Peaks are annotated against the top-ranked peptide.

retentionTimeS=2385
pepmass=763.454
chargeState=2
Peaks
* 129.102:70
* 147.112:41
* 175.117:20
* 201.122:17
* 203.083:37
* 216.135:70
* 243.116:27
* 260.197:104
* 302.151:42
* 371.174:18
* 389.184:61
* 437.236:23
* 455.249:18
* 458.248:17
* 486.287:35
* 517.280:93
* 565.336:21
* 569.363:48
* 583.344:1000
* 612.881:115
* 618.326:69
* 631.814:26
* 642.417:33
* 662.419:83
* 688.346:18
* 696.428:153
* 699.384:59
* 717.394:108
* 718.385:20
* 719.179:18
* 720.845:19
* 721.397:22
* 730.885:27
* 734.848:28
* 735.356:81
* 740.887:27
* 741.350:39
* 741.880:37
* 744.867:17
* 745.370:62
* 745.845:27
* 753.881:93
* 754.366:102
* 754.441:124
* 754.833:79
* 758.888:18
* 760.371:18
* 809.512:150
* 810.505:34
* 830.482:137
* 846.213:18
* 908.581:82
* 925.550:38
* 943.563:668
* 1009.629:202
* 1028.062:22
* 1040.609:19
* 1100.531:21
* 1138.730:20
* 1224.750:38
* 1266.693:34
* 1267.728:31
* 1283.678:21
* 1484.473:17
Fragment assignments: y1-H2O (129.10), y1 (147.11), internal-TV (201.12), b2 (203.08), internal-SK (216.14), y2 (260.20), b3 (302.15), b4-H2O (371.17), b4 (389.18), internal-IPPE (437.24), y4 (486.29), b5 (517.28), y5-H2O (565.34), y10 2+ (569.36), y5 (583.34), y11 2+ (612.88), b6 (618.33), y12 2+ (662.42), y6 (696.43), b7-H2O (699.38), b7 (717.39), precursor-H2O 2+ (754.44), y7 (809.51), b8 (830.48), y8 (908.58), b9-H2O (925.55), b9 (943.56), y9 (1009.63), b10 (1040.61), y11 (1224.75)
Sequences that fit:
#1 MAVSKTVLIPPELK (near certain)
Molecular formula: C70H124N16O19S
Theoretical neutral mass: 1524.8949 Da
Bonds covered: 11 of 13

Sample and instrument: Sample details: run type: standard. Fragmentation method: HCD. Origin: chemical peptide synthesis.